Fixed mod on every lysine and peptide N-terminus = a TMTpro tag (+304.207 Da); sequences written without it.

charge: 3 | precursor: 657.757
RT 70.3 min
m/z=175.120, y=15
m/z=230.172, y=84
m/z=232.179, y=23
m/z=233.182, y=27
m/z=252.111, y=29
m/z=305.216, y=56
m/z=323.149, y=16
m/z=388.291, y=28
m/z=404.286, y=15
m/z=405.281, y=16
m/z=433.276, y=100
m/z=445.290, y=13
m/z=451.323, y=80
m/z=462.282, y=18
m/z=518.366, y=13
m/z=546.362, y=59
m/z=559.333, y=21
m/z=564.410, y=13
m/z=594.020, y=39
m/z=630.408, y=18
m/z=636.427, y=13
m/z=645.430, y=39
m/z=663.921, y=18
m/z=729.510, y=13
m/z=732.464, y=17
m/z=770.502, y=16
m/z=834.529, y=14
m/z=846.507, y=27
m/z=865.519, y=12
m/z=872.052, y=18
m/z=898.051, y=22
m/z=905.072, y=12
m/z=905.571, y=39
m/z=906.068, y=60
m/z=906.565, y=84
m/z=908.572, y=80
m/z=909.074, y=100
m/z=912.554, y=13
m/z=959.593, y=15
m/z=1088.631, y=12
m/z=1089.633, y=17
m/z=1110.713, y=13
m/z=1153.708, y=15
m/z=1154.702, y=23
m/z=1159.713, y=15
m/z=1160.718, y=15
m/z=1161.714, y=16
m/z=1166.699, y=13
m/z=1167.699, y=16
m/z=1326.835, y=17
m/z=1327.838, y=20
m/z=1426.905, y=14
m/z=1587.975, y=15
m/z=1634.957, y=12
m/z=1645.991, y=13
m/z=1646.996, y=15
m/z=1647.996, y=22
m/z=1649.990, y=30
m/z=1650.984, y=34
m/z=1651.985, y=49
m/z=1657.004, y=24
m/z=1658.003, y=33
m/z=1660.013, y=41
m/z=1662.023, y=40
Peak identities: 451.323 = y1, 1326.835 = y6, 663.921 = y6(2+), 433.276 = b1, 546.362 = b2, 645.430 = b3, 732.464 = b4, 846.507 = b5, 959.593 = b6, 1088.631 = b7, 405.281 = a1, 518.366 = a2, 305.216 = cleaved tag, 1327.838 = y6+i
Best match: QIVSNLEKK, probability 50% or QLVSNLEKK, probability 50%
The sequence fits with Ile and with Leu.
Precursor neutral mass: 1970.249 Da

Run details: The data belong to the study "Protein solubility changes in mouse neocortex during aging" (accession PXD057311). Taxonomy: Mus musculus. Sample details: run type: fraction series; material: neocortex; fraction: basic pH fraction 20. Protein cleavage by trypsin. Data were collected with HCD fragmentation on Orbitrap Exploris 480.